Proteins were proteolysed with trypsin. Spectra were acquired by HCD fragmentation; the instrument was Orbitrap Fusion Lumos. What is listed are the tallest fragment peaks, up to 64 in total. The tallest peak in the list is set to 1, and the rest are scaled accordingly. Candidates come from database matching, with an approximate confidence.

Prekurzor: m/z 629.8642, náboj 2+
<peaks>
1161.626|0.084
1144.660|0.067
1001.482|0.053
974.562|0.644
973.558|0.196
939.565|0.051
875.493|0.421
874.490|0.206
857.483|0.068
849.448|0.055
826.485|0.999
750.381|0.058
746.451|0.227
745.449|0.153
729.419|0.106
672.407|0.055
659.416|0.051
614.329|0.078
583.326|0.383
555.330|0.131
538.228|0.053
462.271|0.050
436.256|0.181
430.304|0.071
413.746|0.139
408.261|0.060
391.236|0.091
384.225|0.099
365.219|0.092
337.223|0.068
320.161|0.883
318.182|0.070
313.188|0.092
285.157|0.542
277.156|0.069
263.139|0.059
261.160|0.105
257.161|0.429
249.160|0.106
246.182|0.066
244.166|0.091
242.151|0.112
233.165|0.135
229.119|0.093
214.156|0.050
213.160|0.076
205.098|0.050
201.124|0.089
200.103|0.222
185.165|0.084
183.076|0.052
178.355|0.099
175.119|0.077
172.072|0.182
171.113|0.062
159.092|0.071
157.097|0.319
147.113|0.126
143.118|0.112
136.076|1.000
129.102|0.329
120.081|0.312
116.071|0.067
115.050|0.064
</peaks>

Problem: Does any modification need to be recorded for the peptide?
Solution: Reportable modification: yes; carbamylation on the N-terminus.

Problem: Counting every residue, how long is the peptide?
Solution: Peptide length = 11 residues.

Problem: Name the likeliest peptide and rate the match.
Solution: {"(+43.01)-LYIPGPLAFPK": "good, 85%"}

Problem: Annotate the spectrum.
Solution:
* 120.081 = imm(F)
* 129.102 = a1
* 136.076 = imm(Y)
* 147.113 = y1
* 157.097 = b1
* 244.166 = y2
* 249.160 = YI-CO internal
* 277.156 = YI internal
* 320.161 = b2
* 365.219 = y7^2+
* 391.236 = y3
* 413.746 = y8^2+
* 436.256 = PGPLA internal
* 462.271 = y4
* 583.326 = PGPLAF internal
* 672.407 = y6
* 826.485 = y8
* 939.565 = y9

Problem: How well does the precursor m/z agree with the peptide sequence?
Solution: The theoretical value, m/z 629.8633, yields a relative error of +1.4 ppm.

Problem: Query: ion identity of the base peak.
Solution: m/z 136.076 is identified as imm(Y), representing the immonium ion of tyrosine.